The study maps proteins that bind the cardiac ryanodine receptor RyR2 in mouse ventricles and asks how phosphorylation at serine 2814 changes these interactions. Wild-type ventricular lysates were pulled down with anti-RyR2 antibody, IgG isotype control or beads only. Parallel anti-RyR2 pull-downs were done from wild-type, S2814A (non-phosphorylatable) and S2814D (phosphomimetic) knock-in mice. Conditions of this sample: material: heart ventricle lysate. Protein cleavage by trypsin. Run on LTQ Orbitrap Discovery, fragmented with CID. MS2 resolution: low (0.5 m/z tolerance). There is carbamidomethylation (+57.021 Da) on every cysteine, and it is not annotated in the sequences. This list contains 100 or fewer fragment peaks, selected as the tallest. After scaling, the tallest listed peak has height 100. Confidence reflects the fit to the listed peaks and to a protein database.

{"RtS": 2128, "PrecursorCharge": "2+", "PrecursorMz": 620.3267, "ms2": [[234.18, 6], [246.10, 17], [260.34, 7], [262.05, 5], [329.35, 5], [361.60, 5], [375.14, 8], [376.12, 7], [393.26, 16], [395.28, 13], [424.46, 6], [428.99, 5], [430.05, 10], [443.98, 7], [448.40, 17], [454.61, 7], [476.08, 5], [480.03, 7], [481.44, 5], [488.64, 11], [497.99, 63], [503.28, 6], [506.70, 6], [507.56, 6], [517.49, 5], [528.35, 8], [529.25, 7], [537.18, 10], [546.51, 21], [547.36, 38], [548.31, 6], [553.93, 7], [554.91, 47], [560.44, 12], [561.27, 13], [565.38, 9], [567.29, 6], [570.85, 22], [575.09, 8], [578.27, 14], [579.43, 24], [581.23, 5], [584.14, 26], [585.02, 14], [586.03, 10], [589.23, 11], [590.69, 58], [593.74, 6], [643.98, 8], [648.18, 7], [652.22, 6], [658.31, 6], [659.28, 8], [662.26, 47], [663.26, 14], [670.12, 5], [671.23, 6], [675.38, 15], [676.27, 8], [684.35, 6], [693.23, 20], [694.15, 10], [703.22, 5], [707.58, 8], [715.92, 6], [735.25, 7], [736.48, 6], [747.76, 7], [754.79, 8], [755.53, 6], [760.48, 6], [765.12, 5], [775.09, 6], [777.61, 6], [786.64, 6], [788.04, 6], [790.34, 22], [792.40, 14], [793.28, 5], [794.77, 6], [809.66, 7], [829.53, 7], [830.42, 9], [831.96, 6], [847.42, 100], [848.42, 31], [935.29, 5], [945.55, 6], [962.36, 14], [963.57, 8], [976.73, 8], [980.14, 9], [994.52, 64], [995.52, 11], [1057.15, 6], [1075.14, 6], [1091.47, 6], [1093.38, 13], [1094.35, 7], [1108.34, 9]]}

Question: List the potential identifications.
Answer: MNFGKDVSTLK 0.99

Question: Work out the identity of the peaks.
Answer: y4 (448.40) | y5 (547.36) | y6 (662.26) | y7 (790.34) | y8 (847.42) | y9 (994.52) | y9^2 (497.99) | y10^2 (554.91) | b2 (246.10) | b3 (393.26) | b5 (578.27) | b6 (693.23) | b7 (792.40) | b10 (1093.38) | y8-H2O (829.53) | y8-NH3 (830.42) | b3-H2O (375.14) | b5-NH3 (561.27) | b9-H2O (962.36) | y5 isotope (548.31) | y6 isotope (663.26) | b6 isotope (694.15) | b7 isotope (793.28) | y8 isotope (848.42) | y9 isotope (995.52) | b10 isotope (1094.35)

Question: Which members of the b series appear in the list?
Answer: b2, b3, b5, b6, b7 and b10.